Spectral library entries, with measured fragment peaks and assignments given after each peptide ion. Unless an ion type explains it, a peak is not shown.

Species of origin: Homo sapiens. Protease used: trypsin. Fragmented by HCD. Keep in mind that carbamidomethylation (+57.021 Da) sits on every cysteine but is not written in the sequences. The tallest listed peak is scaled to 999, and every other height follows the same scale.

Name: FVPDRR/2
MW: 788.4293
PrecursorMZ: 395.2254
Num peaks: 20
112.088 38 Imm-R-NH3
120.082 492 Imm-F
175.121 292 y1
213.089 59 int. PD
219.151 696 a2
247.146 137 b2
263.150 11 y4-H2O^2
263.642 97 y4-NH3^2
272.156 999 y4^2
313.212 52 y2-H2O
314.196 51 y2-NH3
321.690 116 y5^2
331.223 210 y2
369.191 78 int. PDR
386.219 21 prec-H2O^2
428.241 10 y3-H2O
429.225 21 y3-NH3
525.294 343 y4-H2O
526.281 216 y4-NH3
543.305 424 y4
How sure: very likely